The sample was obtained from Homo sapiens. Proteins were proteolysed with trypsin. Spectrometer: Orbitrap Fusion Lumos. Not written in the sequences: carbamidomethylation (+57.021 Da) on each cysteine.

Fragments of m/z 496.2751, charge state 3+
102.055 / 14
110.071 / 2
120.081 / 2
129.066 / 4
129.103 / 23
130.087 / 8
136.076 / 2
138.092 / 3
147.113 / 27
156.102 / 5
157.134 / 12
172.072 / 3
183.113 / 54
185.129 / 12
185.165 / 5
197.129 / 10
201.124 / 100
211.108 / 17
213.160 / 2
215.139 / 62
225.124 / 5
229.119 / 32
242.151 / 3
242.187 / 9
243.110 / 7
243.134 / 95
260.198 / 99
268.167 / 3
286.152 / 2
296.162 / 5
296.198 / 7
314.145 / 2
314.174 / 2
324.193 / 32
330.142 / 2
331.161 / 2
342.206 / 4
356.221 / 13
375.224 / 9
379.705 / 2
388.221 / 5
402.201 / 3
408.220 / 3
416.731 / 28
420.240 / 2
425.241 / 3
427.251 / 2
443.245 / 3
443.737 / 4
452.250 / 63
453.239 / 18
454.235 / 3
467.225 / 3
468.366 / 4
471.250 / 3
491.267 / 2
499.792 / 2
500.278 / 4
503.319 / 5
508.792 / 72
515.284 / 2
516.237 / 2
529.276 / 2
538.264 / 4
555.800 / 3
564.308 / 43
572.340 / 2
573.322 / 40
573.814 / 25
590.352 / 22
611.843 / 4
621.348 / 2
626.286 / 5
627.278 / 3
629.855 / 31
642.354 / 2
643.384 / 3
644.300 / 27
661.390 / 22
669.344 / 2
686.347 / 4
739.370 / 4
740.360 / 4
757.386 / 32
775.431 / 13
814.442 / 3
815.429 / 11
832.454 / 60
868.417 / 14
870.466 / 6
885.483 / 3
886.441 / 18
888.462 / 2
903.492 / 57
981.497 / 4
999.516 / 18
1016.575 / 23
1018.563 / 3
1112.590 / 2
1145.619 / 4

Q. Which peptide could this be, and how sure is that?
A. EVLELAGNASKDLK, 0.99

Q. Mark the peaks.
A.
147.113 → y1+
260.198 → y2+
375.224 → y3+
503.319 → y4+
590.352 → y5+
661.390 → y6+
775.431 → y7+
388.221 → y7++
832.454 → y8+
416.731 → y8++
903.492 → y9+
452.250 → y9++
1016.575 → y10+
508.792 → y10++
1145.619 → y11+
629.855 → y12++
420.240 → y12+++
229.119 → b2+
342.206 → b3+
471.250 → b4+
1112.590 → b11+
129.103 → y1-H2O+
130.087 → y1-NH3+
242.187 → y2-H2O+
572.340 → y5-H2O+
643.384 → y6-H2O+
379.705 → y7-NH3++
814.442 → y8-H2O+
815.429 → y8-NH3+
408.220 → y8-NH3++
885.483 → y9-H2O+
443.245 → y9-H2O++
443.737 → y9-NH3++
500.278 → y10-NH3++
564.308 → y11-H2O++
621.348 → y12-NH3++
211.108 → b2-H2O+
324.193 → b3-H2O+
453.239 → b4-H2O+
102.055 → a1+
201.124 → a2+
129.066 → int(AG)
157.134 → int(LA-CO)
172.072 → int(GN)
185.129 → int(LA)
185.165 → int(VL-CO)
213.160 → int(VL)
215.139 → int(LE-CO)
225.124 → int(LE-H2O)
242.151 → int(LAG)
243.110 → int(AGN)
243.134 → int(LE)
296.162 → int(ELA-H2O)
314.145 → int(AGNA)
314.174 → int(ELA)
330.142 → int(GNAS)
331.161 → int(SKD)
356.221 → int(LEL)
402.201 → int(ASKD)